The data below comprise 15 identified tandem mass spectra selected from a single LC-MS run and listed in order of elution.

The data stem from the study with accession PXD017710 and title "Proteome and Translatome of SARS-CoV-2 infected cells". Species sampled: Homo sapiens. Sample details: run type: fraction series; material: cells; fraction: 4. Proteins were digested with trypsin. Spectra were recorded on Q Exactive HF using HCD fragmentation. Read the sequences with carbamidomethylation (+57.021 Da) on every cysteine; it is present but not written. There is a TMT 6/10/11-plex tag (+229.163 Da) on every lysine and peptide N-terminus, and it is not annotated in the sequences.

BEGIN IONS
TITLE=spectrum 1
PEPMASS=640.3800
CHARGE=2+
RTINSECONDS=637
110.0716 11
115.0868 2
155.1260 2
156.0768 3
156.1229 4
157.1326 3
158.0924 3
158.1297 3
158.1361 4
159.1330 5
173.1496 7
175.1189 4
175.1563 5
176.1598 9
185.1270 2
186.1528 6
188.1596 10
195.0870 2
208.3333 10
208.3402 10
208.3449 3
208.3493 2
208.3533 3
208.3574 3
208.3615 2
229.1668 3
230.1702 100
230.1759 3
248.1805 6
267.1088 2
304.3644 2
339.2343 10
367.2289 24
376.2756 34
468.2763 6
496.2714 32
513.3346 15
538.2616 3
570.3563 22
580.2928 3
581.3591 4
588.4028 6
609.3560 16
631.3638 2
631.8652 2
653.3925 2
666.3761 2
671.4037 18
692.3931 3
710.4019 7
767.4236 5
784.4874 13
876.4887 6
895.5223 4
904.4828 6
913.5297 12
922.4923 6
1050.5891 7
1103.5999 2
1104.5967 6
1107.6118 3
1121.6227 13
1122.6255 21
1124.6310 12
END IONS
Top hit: HELTGHK
Assignment confidence: 0.99
Other contenders: none in contention
Fragment ions:
m/z 110.0716: immonium H
m/z 195.0870: int(GH)
m/z 230.1702: cleaved tag
m/z 339.2343: a1
m/z 367.2289: b1
m/z 376.2756: y1
m/z 468.2763: a2
m/z 496.2714: b2
m/z 513.3346: y2
m/z 570.3563: y3
m/z 581.3591: a3
m/z 609.3560: b3
m/z 631.8652: parent-17^2
m/z 653.3925: y4-18
m/z 671.4037: y4
m/z 692.3931: b4-18
m/z 710.4019: b4
m/z 767.4236: b5
m/z 784.4874: y5
m/z 876.4887: a6
m/z 895.5223: y6-18
m/z 904.4828: b6
m/z 913.5297: y6

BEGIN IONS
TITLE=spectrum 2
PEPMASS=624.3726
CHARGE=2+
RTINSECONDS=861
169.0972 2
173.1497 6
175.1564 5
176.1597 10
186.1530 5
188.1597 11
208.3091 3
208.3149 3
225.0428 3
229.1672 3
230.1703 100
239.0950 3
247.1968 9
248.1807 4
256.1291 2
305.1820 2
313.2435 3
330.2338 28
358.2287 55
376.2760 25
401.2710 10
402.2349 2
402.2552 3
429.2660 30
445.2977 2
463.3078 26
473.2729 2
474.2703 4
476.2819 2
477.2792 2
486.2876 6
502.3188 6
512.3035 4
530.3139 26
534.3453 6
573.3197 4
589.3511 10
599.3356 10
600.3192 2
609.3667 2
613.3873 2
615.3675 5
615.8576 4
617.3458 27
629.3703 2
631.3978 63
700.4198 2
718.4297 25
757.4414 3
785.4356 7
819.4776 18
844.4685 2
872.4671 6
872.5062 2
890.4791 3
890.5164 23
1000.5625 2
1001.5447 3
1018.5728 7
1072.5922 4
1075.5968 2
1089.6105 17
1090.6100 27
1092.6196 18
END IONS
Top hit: QATSPASK
Assignment confidence: 0.99
Other contenders: none in contention
Fragment ions:
m/z 169.0972: int(PA)
m/z 230.1703: cleaved tag
m/z 256.1291: int(SPA)
m/z 330.2338: a1
m/z 358.2287: b1
m/z 376.2760: y1
m/z 401.2710: a2
m/z 429.2660: b2
m/z 445.2977: y2-18
m/z 463.3078: y2
m/z 502.3188: a3
m/z 512.3035: b3-18
m/z 530.3139: b3
m/z 534.3453: y3
m/z 589.3511: a4
m/z 599.3356: b4-18
m/z 600.3192: b4-17
m/z 613.3873: y4-18
m/z 615.3675: parent-18^2
m/z 615.8576: parent-17^2
m/z 617.3458: b4
m/z 631.3978: y4
m/z 700.4198: y5-18
m/z 718.4297: y5
m/z 757.4414: a6
m/z 785.4356: b6
m/z 819.4776: y6
m/z 844.4685: a7
m/z 872.4671: b7
m/z 872.5062: y7-18
m/z 890.5164: y7

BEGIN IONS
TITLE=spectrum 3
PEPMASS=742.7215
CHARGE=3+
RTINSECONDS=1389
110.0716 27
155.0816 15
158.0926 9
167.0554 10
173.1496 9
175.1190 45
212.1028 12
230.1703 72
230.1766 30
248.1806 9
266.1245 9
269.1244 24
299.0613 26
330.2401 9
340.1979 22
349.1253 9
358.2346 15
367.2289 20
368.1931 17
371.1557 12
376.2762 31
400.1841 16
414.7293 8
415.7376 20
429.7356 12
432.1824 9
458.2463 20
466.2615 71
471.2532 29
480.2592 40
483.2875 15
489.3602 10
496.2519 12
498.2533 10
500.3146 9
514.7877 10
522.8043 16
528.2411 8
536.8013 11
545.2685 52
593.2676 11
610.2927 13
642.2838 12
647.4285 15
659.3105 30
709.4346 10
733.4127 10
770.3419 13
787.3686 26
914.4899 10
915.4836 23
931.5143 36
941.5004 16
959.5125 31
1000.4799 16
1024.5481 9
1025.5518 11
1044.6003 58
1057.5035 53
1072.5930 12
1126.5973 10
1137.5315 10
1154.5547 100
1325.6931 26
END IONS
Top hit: RNPSSSTLPGGGVQNPSADR
Assignment confidence: 0.99
Other contenders: none in contention
Fragment ions:
m/z 155.0816: int(PG)
m/z 158.0926: y1-17
m/z 175.1190: y1
m/z 212.1028: int(NP)
m/z 230.1703: cleaved tag
m/z 269.1244: int(PGGG)
m/z 368.1931: int(PGGGV)
m/z 371.1557: int(PSAD)
m/z 429.7356: b6^2
m/z 471.2532: b7-18^2
m/z 480.2592: b7^2
m/z 483.2875: b2-17
m/z 496.2519: int(PGGGVQ)
m/z 500.3146: b2
m/z 528.2411: y5-17
m/z 536.8013: b8^2
m/z 545.2685: y5
m/z 642.2838: y6-17
m/z 659.3105: y6
m/z 770.3419: y7-17
m/z 787.3686: y7
m/z 931.5143: a7
m/z 941.5004: b7-18
m/z 959.5125: b7
m/z 1000.4799: y10
m/z 1044.6003: a8
m/z 1057.5035: y11
m/z 1072.5930: b8
m/z 1137.5315: y12-17
m/z 1154.5547: y12

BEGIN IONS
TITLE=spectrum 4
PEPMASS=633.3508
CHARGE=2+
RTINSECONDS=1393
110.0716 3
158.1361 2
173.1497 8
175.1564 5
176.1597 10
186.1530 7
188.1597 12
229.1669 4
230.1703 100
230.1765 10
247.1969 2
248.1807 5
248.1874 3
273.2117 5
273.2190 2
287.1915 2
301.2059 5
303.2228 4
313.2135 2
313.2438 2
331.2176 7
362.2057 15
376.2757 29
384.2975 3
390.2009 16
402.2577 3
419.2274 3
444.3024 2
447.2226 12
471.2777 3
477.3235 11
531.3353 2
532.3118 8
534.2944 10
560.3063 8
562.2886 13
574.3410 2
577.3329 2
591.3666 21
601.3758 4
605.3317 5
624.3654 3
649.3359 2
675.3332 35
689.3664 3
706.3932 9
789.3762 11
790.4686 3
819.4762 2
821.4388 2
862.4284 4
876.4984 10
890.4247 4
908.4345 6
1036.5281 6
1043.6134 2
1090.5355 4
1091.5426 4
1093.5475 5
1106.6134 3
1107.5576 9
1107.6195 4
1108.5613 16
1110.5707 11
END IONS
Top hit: CGLDNTK
Assignment confidence: 0.99
Other contenders: none in contention
Fragment ions:
m/z 230.1703: cleaved tag
m/z 362.2057: a1
m/z 376.2757: y1
m/z 390.2009: b1
m/z 419.2274: a2
m/z 447.2226: b2
m/z 477.3235: y2
m/z 532.3118: a3
m/z 560.3063: b3
m/z 574.3410: y3-17
m/z 591.3666: y3
m/z 675.3332: b4
m/z 689.3664: y4-17
m/z 706.3932: y4
m/z 789.3762: b5
m/z 819.4762: y5
m/z 862.4284: a6
m/z 876.4984: y6
m/z 890.4247: b6

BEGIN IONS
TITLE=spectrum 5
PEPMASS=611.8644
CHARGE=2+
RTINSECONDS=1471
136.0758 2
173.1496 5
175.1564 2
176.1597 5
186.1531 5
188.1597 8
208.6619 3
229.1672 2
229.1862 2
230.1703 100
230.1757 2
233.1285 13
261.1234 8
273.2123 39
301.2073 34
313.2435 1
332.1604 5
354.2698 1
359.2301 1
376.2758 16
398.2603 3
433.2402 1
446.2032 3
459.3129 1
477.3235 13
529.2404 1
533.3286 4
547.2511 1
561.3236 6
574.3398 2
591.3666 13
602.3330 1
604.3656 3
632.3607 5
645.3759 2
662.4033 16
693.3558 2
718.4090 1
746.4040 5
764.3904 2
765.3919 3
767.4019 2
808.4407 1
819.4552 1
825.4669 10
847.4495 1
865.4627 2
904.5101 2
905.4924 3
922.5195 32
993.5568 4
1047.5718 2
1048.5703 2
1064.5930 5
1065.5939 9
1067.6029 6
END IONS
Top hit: APYANTK
Assignment confidence: 0.99
Other contenders: none in contention
Fragment ions:
m/z 136.0758: immonium Y
m/z 230.1703: cleaved tag
m/z 233.1285: int(PY-28)
m/z 261.1234: int(PY)
m/z 273.2123: a1
m/z 301.2073: b1
m/z 332.1604: int(PYA)
m/z 376.2758: y1
m/z 398.2603: b2
m/z 446.2032: int(PYAN)
m/z 459.3129: y2-18
m/z 477.3235: y2
m/z 533.3286: a3
m/z 547.2511: int(PYANT)
m/z 561.3236: b3
m/z 574.3398: y3-17
m/z 591.3666: y3
m/z 604.3656: a4
m/z 632.3607: b4
m/z 645.3759: y4-17
m/z 662.4033: y4
m/z 718.4090: a5
m/z 746.4040: b5
m/z 808.4407: y5-17
m/z 819.4552: a6
m/z 825.4669: y5
m/z 847.4495: b6
m/z 904.5101: y6-18
m/z 905.4924: y6-17
m/z 922.5195: y6

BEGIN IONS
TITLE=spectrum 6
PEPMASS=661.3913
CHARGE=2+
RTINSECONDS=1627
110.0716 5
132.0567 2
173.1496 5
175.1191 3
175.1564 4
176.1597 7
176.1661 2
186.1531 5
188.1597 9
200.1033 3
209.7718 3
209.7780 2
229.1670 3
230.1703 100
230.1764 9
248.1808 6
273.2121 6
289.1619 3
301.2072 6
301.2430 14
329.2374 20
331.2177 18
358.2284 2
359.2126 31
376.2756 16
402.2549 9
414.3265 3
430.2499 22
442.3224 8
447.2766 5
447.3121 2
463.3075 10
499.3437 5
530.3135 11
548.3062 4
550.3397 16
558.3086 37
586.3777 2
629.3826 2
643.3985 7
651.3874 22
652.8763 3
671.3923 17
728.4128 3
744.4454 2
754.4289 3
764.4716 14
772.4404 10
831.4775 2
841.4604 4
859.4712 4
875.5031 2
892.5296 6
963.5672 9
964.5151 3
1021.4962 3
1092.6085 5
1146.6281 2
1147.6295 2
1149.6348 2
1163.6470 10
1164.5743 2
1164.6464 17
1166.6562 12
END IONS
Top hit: EAQLTSSK
Assignment confidence: 0.99
Other contenders: none in contention
Fragment ions:
m/z 200.1033: int(AQ)
m/z 230.1703: cleaved tag
m/z 331.2177: a1
m/z 359.2126: b1
m/z 376.2756: y1
m/z 402.2549: a2
m/z 430.2499: b2
m/z 463.3075: y2
m/z 530.3135: a3
m/z 550.3397: y3
m/z 558.3086: b3
m/z 643.3985: a4
m/z 651.3874: y4
m/z 652.8763: parent-17^2
m/z 671.3923: b4
m/z 744.4454: a5
m/z 754.4289: b5-18
m/z 764.4716: y5
m/z 772.4404: b5
m/z 831.4775: a6
m/z 841.4604: b6-18
m/z 859.4712: b6
m/z 875.5031: y6-17
m/z 892.5296: y6
m/z 963.5672: y7

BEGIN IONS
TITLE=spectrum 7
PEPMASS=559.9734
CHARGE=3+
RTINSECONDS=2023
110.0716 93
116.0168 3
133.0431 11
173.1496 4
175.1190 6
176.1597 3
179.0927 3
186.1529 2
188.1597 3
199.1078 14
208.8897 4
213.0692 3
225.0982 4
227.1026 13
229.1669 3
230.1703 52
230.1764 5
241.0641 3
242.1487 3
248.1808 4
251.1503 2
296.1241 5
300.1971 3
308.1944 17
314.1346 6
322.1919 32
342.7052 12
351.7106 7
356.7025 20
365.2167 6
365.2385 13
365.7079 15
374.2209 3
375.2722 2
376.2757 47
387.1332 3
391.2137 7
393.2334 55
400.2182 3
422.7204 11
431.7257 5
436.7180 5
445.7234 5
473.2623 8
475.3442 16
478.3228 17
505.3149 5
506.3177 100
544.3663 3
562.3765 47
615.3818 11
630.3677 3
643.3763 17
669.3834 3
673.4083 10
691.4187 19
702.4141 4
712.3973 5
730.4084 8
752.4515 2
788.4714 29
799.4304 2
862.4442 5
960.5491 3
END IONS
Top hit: YLHSCPESVK
Assignment confidence: 0.99
Other contenders: none in contention
Fragment ions:
m/z 110.0716: immonium H
m/z 133.0431: immonium C(cam)
m/z 199.1078: int(PE-28)
m/z 225.0982: int(HS)
m/z 227.1026: int(PE)
m/z 230.1703: cleaved tag
m/z 251.1503: int(LH)
m/z 296.1241: int(PES-18)
m/z 314.1346: int(PES)
m/z 322.1919: b3^2
m/z 356.7025: b4-18^2
m/z 365.2385: a1
m/z 365.7079: b4^2
m/z 376.2757: y1
m/z 387.1332: int(CPE)
m/z 393.2334: b1
m/z 436.7180: b5-18^2
m/z 445.7234: b5^2
m/z 475.3442: y2
m/z 478.3228: a2
m/z 506.3177: b2
m/z 544.3663: y3-18
m/z 562.3765: y3
m/z 615.3818: a3
m/z 643.3763: b3
m/z 673.4083: y4-18
m/z 691.4187: y4
m/z 702.4141: a4
m/z 712.3973: b4-18
m/z 730.4084: b4
m/z 788.4714: y5

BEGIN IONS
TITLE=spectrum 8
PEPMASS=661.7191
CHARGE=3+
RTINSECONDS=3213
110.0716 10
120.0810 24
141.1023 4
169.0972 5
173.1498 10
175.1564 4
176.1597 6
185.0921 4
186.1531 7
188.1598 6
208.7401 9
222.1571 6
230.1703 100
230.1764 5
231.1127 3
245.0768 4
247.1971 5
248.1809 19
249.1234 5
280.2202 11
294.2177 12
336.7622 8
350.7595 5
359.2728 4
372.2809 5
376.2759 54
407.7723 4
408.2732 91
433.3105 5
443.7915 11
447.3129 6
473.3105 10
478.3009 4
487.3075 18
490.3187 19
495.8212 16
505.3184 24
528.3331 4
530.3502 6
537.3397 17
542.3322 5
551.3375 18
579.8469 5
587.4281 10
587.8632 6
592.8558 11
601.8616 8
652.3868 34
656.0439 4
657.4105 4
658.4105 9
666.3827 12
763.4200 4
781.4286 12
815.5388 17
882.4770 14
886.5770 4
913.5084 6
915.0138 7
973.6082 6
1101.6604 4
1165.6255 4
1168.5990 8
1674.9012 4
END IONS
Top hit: KIDASQTEFEK
Assignment confidence: 0.99
Other contenders: none in contention
Fragment ions:
m/z 120.0810: immonium F
m/z 230.1703: cleaved tag
m/z 294.2177: b1^2
m/z 350.7595: b2^2
m/z 376.2759: y1
m/z 408.2732: b3^2
m/z 443.7915: b4^2
m/z 478.3009: b5-18^2
m/z 487.3075: b5^2
m/z 505.3184: y2
m/z 542.3322: b6-18^2
m/z 551.3375: b6^2
m/z 587.4281: b1
m/z 592.8558: b7-18^2
m/z 601.8616: b7^2
m/z 652.3868: y3
m/z 656.0439: parent-17^3
m/z 666.3827: b8^2
m/z 763.4200: y4-18
m/z 781.4286: y4
m/z 815.5388: b3
m/z 882.4770: y5
m/z 886.5770: b4
m/z 973.6082: b5
m/z 1101.6604: b6
m/z 1168.5990: y8

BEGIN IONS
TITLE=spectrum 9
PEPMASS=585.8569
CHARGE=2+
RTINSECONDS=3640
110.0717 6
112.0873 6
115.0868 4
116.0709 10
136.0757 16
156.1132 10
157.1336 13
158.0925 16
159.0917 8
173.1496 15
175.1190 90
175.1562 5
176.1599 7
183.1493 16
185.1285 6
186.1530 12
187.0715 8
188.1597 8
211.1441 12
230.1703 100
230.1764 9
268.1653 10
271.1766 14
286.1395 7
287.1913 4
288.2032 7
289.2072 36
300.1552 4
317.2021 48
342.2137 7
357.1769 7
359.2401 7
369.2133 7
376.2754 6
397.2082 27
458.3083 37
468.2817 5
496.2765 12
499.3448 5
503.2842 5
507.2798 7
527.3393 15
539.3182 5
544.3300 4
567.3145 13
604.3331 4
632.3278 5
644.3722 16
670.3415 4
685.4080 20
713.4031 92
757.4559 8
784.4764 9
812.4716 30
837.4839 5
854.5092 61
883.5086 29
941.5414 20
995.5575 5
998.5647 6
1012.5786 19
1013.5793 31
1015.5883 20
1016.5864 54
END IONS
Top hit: SPLGEVAIR
Assignment confidence: 0.99
Other contenders: none in contention
Fragment ions:
m/z 112.0873: immonium R-17
m/z 157.1336: int(AI-28)
m/z 158.0925: y1-17
m/z 175.1190: y1
m/z 183.1493: int(PL-28)
m/z 185.1285: int(AI)
m/z 187.0715: int(GE)
m/z 211.1441: int(PL)
m/z 230.1703: cleaved tag
m/z 268.1653: int(PLG)
m/z 271.1766: y2-17
m/z 286.1395: int(GEV)
m/z 288.2032: y2
m/z 289.2072: a1
m/z 300.1552: int(LGE)
m/z 317.2021: b1
m/z 342.2137: y3-17
m/z 357.1769: int(GEVA)
m/z 359.2401: y3
m/z 397.2082: int(PLGE)
m/z 458.3083: y4
m/z 496.2765: int(PLGEV)
m/z 499.3448: a3
m/z 527.3393: b3
m/z 567.3145: int(PLGEVA)
m/z 644.3722: y6
m/z 685.4080: a5
m/z 713.4031: b5
m/z 757.4559: y7
m/z 784.4764: a6
m/z 812.4716: b6
m/z 837.4839: y8-17
m/z 854.5092: y8
m/z 883.5086: b7

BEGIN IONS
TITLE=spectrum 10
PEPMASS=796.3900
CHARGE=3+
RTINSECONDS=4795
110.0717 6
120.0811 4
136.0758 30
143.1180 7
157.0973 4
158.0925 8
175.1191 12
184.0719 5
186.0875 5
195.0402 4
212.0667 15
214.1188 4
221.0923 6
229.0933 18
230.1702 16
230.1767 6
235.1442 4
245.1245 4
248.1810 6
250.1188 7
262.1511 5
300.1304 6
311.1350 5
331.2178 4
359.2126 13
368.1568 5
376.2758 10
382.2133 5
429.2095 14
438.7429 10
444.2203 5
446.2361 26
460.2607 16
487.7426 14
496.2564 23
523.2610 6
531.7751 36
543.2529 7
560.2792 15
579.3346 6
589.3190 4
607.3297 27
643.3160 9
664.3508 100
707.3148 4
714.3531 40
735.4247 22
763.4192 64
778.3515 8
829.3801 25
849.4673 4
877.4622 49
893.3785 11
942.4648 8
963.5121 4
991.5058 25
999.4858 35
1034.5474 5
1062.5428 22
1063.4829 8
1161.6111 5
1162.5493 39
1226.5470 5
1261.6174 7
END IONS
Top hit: ETFGVNNAVYGIDAM(ox)NPSSR
Assignment confidence: 0.99
Other contenders: none in contention
Fragment ions:
m/z 120.0811: immonium F
m/z 136.0758: immonium Y
m/z 157.0973: int(GV)
m/z 158.0925: y1-17
m/z 175.1191: y1
m/z 186.0875: int(NA)
m/z 214.1188: int(VN)
m/z 221.0923: int(YG)
m/z 229.0933: int(NN)
m/z 230.1702: cleaved tag
m/z 245.1245: y2-17
m/z 262.1511: y2
m/z 300.1304: int(NNA)
m/z 331.2178: a1
m/z 359.2126: b1
m/z 429.2095: y4-17
m/z 446.2361: y4
m/z 460.2607: b2
m/z 543.2529: y5-17
m/z 560.2792: y5
m/z 579.3346: a3
m/z 589.3190: b3-18
m/z 607.3297: b3
m/z 643.3160: y6-64
m/z 664.3508: b4
m/z 707.3148: y6
m/z 714.3531: y7-64
m/z 735.4247: a5
m/z 763.4192: b5
m/z 778.3515: y7
m/z 829.3801: y8-64
m/z 849.4673: a6
m/z 877.4622: b6
m/z 893.3785: y8
m/z 942.4648: y9-64
m/z 963.5121: a7
m/z 991.5058: b7
m/z 999.4858: y10-64
m/z 1034.5474: a8
m/z 1062.5428: b8
m/z 1063.4829: y10
m/z 1161.6111: b9
m/z 1162.5493: y11-64
m/z 1226.5470: y11
m/z 1261.6174: y12-64

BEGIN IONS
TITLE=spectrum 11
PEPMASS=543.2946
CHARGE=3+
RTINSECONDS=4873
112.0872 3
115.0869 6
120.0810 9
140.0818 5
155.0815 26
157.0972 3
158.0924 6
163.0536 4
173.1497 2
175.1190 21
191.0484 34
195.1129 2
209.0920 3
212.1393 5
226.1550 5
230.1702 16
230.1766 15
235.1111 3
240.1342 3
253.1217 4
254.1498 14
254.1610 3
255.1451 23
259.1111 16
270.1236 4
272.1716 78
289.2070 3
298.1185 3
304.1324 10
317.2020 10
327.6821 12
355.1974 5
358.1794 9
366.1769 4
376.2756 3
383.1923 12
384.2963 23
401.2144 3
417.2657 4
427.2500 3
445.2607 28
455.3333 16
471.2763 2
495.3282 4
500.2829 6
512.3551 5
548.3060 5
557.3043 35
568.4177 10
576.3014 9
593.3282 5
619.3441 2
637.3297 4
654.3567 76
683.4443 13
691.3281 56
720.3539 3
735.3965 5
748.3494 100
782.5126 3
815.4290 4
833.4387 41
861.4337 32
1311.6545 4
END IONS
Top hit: SQMDGLIPGVEPR
Assignment confidence: 0.99
Other contenders: none in contention
Fragment ions:
m/z 112.0872: immonium R-17
m/z 155.0815: int(PG)
m/z 157.0972: int(GV)
m/z 158.0924: y1-17
m/z 175.1190: y1
m/z 230.1702: cleaved tag
m/z 254.1498: int(PGV)
m/z 254.1610: y2-18
m/z 255.1451: y2-17
m/z 272.1716: y2
m/z 289.2070: a1
m/z 317.2020: b1
m/z 327.6821: y6^2
m/z 383.1923: int(PGVE)
m/z 401.2144: y3
m/z 417.2657: a2
m/z 427.2500: b2-18
m/z 445.2607: b2
m/z 500.2829: y4
m/z 548.3060: a3
m/z 557.3043: y5
m/z 576.3014: b3
m/z 637.3297: y6-17
m/z 654.3567: y6
m/z 691.3281: b4
m/z 720.3539: a5
m/z 748.3494: b5
m/z 833.4387: a6
m/z 861.4337: b6

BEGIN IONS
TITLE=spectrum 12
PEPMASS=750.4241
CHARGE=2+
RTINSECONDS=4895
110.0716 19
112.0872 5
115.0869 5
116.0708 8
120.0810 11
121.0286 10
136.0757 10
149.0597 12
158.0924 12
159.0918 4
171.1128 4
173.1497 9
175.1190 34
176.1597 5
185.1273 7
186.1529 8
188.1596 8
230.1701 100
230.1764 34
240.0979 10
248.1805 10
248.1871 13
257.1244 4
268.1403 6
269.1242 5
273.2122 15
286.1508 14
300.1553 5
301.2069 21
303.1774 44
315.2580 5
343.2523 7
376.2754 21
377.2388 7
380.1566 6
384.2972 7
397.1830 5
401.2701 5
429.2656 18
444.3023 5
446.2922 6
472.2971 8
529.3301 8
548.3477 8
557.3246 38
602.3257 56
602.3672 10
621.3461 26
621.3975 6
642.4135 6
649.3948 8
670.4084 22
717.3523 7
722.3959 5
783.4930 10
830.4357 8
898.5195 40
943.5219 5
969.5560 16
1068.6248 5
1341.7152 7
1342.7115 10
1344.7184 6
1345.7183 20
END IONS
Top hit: AQQLLDAVEQR
Assignment confidence: 0.99
Other contenders: none in contention
Fragment ions:
m/z 112.0872: immonium R-17
m/z 158.0924: y1-17
m/z 171.1128: int(AV)
m/z 175.1190: y1
m/z 230.1701: cleaved tag
m/z 257.1244: int(QQ)
m/z 273.2122: a1
m/z 286.1508: y2-17
m/z 300.1553: int(LDA)
m/z 301.2069: b1
m/z 303.1774: y2
m/z 401.2701: a2
m/z 429.2656: b2
m/z 529.3301: a3
m/z 557.3246: b3
m/z 602.3257: y5
m/z 642.4135: a4
m/z 670.4084: b4
m/z 717.3523: y6
m/z 783.4930: b5
m/z 830.4357: y7
m/z 898.5195: b6
m/z 943.5219: y8
m/z 969.5560: b7
m/z 1068.6248: b8

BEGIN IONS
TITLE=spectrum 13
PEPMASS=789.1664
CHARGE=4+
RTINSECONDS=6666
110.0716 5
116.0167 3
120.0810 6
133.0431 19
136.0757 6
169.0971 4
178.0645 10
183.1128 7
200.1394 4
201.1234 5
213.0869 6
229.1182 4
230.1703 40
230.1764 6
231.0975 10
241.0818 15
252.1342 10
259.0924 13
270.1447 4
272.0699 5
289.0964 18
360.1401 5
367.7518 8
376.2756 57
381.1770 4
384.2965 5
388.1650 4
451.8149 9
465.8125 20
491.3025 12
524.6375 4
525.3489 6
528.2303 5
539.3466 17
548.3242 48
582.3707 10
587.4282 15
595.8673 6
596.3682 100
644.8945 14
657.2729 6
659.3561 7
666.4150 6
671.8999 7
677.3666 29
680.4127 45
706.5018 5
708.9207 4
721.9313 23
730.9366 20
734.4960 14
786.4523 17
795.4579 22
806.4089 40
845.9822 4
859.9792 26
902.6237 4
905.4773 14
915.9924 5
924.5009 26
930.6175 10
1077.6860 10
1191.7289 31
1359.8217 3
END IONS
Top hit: KFPVFNPATEEELCQVEEGDK
Assignment confidence: 0.99
Other contenders: none in contention
Fragment ions:
m/z 120.0810: immonium F
m/z 133.0431: immonium C(cam)
m/z 169.0971: int(PA)
m/z 201.1234: int(VE-28)
m/z 213.0869: int(TE-18)
m/z 229.1182: int(VE)
m/z 230.1703: cleaved tag
m/z 231.0975: int(TE)
m/z 241.0818: int(EE-18)
m/z 252.1342: int(PAT-18)
m/z 259.0924: int(EE)
m/z 270.1447: int(PAT)
m/z 289.0964: int(CQ)
m/z 360.1401: int(TEE)
m/z 367.7518: b2^2
m/z 376.2756: y1
m/z 388.1650: int(CQV)
m/z 465.8125: b4^2
m/z 491.3025: y2
m/z 528.2303: int(PATEE)
m/z 539.3466: b5^2
m/z 548.3242: y3
m/z 587.4282: b1
m/z 596.3682: b6^2
m/z 644.8945: b7^2
m/z 657.2729: int(PATEEE)
m/z 659.3561: y4-18
m/z 671.8999: b8-17^2
m/z 677.3666: y4
m/z 680.4127: b8^2
m/z 706.5018: a2
m/z 721.9313: b9-18^2
m/z 730.9366: b9^2
m/z 734.4960: b2
m/z 786.4523: b10-18^2
m/z 795.4579: b10^2
m/z 806.4089: y5
m/z 859.9792: b11^2
m/z 902.6237: a4
m/z 905.4773: y6
m/z 915.9924: b12-17^2
m/z 924.5009: b12^2
m/z 930.6175: b4
m/z 1077.6860: b5
m/z 1191.7289: b6
m/z 1359.8217: b8

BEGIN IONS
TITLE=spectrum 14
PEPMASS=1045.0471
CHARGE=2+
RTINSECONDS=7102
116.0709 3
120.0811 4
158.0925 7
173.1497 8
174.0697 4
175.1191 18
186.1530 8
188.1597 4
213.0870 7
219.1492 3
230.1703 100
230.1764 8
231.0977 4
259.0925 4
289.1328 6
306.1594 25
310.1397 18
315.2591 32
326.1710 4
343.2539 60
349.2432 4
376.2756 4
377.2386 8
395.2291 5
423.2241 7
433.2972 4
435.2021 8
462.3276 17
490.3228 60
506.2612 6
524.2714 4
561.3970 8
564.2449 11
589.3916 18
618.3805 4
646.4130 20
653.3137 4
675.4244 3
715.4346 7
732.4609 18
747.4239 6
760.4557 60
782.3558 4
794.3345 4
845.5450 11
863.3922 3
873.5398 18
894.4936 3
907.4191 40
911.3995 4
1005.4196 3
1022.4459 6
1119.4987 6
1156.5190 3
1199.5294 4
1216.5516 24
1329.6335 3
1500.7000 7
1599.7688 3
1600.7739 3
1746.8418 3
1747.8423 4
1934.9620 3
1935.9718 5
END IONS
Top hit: LFVGNLPPDITEEEMR
Assignment confidence: 0.99
Other contenders: none in contention
Fragment ions:
m/z 120.0811: immonium F
m/z 158.0925: y1-17
m/z 175.1191: y1
m/z 213.0870: int(PD)
m/z 230.1703: cleaved tag
m/z 231.0977: int(TE)
m/z 259.0925: int(EE)
m/z 289.1328: y2-17
m/z 306.1594: y2
m/z 310.1397: int(PPD)
m/z 315.2591: a1
m/z 326.1710: int(PDI)
m/z 343.2539: b1
m/z 423.2241: int(LPPD)
m/z 435.2021: y3
m/z 462.3276: a2
m/z 490.3228: b2
m/z 524.2714: int(PPDIT)
m/z 561.3970: a3
m/z 564.2449: y4
m/z 589.3916: b3
m/z 646.4130: b4
m/z 653.3137: int(PPDITE)
m/z 732.4609: a5
m/z 760.4557: b5
m/z 794.3345: y6
m/z 845.5450: a6
m/z 873.5398: b6
m/z 907.4191: y7
m/z 1005.4196: y8-17
m/z 1022.4459: y8
m/z 1119.4987: y9
m/z 1199.5294: y10-17
m/z 1216.5516: y10
m/z 1329.6335: y11
m/z 1500.7000: y13
m/z 1599.7688: y14
m/z 1600.7739: y14 iso1
m/z 1746.8418: y15
m/z 1747.8423: y15 iso1

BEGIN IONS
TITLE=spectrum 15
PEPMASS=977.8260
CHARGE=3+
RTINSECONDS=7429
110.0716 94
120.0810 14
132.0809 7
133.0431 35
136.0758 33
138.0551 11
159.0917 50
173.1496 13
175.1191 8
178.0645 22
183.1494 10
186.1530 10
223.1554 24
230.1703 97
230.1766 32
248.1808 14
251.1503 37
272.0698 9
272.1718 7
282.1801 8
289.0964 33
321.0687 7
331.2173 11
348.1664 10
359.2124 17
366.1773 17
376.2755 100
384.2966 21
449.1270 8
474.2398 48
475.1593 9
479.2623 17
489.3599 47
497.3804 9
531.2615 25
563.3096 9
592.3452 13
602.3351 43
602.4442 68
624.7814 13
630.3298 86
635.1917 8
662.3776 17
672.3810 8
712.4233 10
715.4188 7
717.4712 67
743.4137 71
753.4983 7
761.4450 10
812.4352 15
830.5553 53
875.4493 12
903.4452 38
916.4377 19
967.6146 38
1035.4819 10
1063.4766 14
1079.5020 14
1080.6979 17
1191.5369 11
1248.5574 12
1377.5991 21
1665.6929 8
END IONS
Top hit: EDGVLCCQGECQWLHLDLIK
Assignment confidence: 0.99
Other contenders: none in contention
Fragment ions:
m/z 110.0716: immonium H
m/z 133.0431: immonium C(cam)
m/z 159.0917: immonium W
m/z 223.1554: int(LH-28)
m/z 230.1703: cleaved tag
m/z 251.1503: int(LH)
m/z 289.0964: int(CQ)
m/z 321.0687: int(CC)
m/z 331.2173: a1
m/z 359.2124: b1
m/z 366.1773: int(HLD)
m/z 376.2755: y1
m/z 449.1270: int(CCQ)
m/z 474.2398: b2
m/z 475.1593: int(CQGE)
m/z 479.2623: int(LHLD)
m/z 489.3599: y2
m/z 531.2615: b3
m/z 602.3351: a4
m/z 602.4442: y3
m/z 630.3298: b4
m/z 715.4188: a5
m/z 717.4712: y4
m/z 743.4137: b5
m/z 830.5553: y5
m/z 875.4493: a6
m/z 903.4452: b6
m/z 967.6146: y6
m/z 1035.4819: a7
m/z 1063.4766: b7
m/z 1080.6979: y7
m/z 1191.5369: b8
m/z 1248.5574: b9
m/z 1377.5991: b10
m/z 1665.6929: b12